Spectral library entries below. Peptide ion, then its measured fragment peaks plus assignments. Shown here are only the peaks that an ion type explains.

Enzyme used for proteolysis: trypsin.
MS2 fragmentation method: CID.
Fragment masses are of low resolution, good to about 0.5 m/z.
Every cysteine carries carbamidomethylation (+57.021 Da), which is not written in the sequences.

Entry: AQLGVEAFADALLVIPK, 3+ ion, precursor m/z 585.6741
1) 200.06 : 0.077 "b2"
2) 244.07 : 0.290 "y2"
3) 313.07 : 0.048 "b3"
4) 357.12 : 0.445 "y3"
5) 358.08 : 0.135 "y3 M+1"
6) 444.13 : 0.061 "b9^2"
7) 456.12 : 0.278 "y4"
8) 457.15 : 0.090 "y4 M+1"
9) 469.05 : 0.098 "b5"
10) 537.31 : 0.115 "b11^2"
11) 569.05 : 0.378 "y5"
12) 570.06 : 0.084 "y5 M+1"
13) 593.69 : 0.104 "b12^2"
14) 650.38 : 0.582 "b13^2"
15) 669.01 : 0.049 "b7"
16) 682.16 : 0.112 "y6"
17) 683.16 : 0.059 "y6 M+1"
18) 699.89 : 1.000 "b14^2"
19) 721.85 : 0.114 "y14^2"
20) 756.36 : 0.598 "b15^2"
21) 778.40 : 0.444 "y15^2"
22) 1073.21 : 0.051 "b11"
23) 1186.20 : 0.055 "b12"
Match confidence: high

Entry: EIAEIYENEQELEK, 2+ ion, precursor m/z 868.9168
1) 425.04 : 0.273 "b4-H2O"
2) 443.00 : 0.192 "b4"
3) 518.19 : 0.148 "y4"
4) 538.08 : 0.241 "b5-H2O"
5) 556.07 : 0.248 "b5"
6) 646.05 : 0.178 "y5"
7) 718.99 : 0.185 "b6"
8) 748.04 : 0.458 "y12^2"
9) 775.14 : 0.145 "y6"
10) 830.04 : 0.200 "b7-H2O"
11) 889.08 : 0.430 "y7"
12) 890.09 : 0.298 "y7 M+1"
13) 1018.09 : 0.381 "y8"
14) 1181.07 : 1.000 "y9"
15) 1182.18 : 0.918 "y9 M+1"
16) 1294.16 : 0.223 "y10"
17) 1295.18 : 0.165 "y10 M+1"
Match confidence: high

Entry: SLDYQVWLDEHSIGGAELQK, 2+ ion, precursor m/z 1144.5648
1) 702.18 : 1.000 "y7"
2) 902.22 : 0.863 "y9"
3) 986.70 : 0.684 "y17^2"
4) 1039.21 : 0.489 "y10"
5) 1044.40 : 0.659 "y18^2"
6) 1168.15 : 0.627 "y11"
7) 1283.25 : 0.617 "y12"
8) 1396.33 : 0.485 "y13"
9) 1582.29 : 0.819 "y14"
Match confidence: high